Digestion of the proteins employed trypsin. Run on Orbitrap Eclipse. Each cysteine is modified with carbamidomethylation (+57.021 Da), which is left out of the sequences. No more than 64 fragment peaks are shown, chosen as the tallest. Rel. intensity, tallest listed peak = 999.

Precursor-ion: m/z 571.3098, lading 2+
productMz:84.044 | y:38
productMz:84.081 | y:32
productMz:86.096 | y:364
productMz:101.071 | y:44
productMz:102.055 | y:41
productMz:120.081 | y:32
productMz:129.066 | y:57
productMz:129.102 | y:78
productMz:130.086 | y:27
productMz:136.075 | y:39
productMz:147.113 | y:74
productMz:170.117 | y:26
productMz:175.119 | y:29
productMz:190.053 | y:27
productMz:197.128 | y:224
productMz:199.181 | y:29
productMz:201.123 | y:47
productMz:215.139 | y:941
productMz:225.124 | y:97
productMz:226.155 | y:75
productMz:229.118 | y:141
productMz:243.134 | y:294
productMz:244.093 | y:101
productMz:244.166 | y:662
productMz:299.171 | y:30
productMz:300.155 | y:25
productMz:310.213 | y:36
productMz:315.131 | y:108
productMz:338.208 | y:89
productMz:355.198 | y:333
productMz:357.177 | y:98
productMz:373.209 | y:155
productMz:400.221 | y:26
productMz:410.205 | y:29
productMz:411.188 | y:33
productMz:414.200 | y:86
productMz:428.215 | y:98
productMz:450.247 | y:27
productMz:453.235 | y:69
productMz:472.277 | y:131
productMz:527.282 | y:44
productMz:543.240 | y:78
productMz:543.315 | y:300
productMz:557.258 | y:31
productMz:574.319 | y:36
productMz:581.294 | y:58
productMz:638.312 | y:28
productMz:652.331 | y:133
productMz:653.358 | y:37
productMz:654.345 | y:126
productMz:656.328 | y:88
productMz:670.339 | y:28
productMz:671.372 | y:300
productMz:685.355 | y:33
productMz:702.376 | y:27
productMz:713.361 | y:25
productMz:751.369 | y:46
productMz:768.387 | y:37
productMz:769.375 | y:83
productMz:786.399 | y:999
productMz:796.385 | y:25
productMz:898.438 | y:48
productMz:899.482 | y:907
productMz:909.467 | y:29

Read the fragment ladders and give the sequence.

Given a precursor m/z of 571.3098 and a charge of 2+, the neutral mass equals 1140.605 Da.

Take water plus a proton (19.018) as the start and read the y series from the C-terminus:
y1 147.113: +128.095 = K
y2 244.166: +97.053 = P
y3 373.209: +129.043 = E
y4 472.277: +99.068 = V
y5 543.315: +71.038 = A
y6 671.372: +128.057 = Q
y7 786.399: +115.027 = D
y8 899.482: +113.083 = L/I
Final y -> MH+: 242.13 = a mass that would fit E + L/I, or K + N

b ions, from the N-terminus, starting at a proton (1.007):
b2 243.134: +242.127 = a mass that would fit E + L/I, or K + N
b 670.339: +427.205 = residues left unassigned

Sequence with mass gaps: <242.127>LDQAVEPK. Each L may be isoleucine.

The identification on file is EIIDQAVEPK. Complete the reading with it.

EI weighs 242.127, for the gap of 242.127.
Calculated mass 1140.603 Da; observed 1140.605 Da.

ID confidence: near certain
Assignments:
84.044: immonium E-H2O
84.081: immonium K-NH3
86.096: immonium L/I
101.071: immonium Q
102.055: a1
129.102: y1-H2O
130.086: y1-NH3
147.113: y1
201.123: internal ID-CO
215.139: a2
225.124: b2-H2O
226.155: y2-H2O
229.118: internal ID
243.134: b2
244.093: internal DQ
244.166: y2
299.171: internal QAV
300.155: internal AVE
315.131: internal DQA
338.208: b3-H2O
355.198: y3-H2O
357.177: internal IDQ
373.209: y3
414.200: internal DQAV
428.215: internal IDQA
450.247: y8²⁺
453.235: b4-H2O
472.277: y4
543.315: y5
581.294: b5-H2O
652.331: b6-H2O
653.358: y6-H2O
654.345: y6-NH3
670.339: b6
671.372: y6
768.387: y7-H2O
769.375: y7-NH3
786.399: y7
899.482: y8